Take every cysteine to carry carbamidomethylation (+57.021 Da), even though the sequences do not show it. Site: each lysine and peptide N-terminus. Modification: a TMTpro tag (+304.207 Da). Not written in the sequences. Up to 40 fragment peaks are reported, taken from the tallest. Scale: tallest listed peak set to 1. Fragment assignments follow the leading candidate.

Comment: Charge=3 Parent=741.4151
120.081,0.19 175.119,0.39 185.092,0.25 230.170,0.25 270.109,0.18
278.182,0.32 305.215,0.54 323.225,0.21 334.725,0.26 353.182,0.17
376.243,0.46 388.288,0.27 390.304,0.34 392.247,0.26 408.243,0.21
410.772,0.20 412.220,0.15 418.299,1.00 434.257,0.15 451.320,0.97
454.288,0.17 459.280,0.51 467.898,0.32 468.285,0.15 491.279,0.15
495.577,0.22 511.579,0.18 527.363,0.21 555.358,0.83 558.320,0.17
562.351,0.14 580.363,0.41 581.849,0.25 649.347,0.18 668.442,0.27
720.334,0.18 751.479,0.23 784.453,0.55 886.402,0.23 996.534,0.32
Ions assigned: y1 +K = 451.320, y2 +E = 580.363, y4 +GF = 784.453, y6 +PD = 996.534, b1 +I = 418.299, b2 +H = 555.358, b2(2+) = 278.182, b3 +I = 668.442, b3(2+) = 334.725, b4(2+) +M(+15.99) = 408.243, y2-18 = 562.351, b4-64 = 751.479, b6-18(2+) = 491.279, a1 = 390.304, a2 = 527.363, internal-PS = 185.092, internal-PDG = 270.109, internal-PSLN = 412.220, immonium F = 120.081, cleaved tag = 305.215
Ranking: {"IHIM(+15.99)PSLNPDGFEK": "90%"}
PTMs: oxidation on M4
Elemental formula: C88[13C]14H162N20[15N]4O28S
Calculated monoisotopic mass: 2221.2062 Da
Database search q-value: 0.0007
Protein match: Carboxypeptidase E (Cpe, P15087)
Position in protein: 151-164

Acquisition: The biological source of the sample is Rattus norvegicus. enzyme=trypsin. Measured on Orbitrap Fusion (HCD).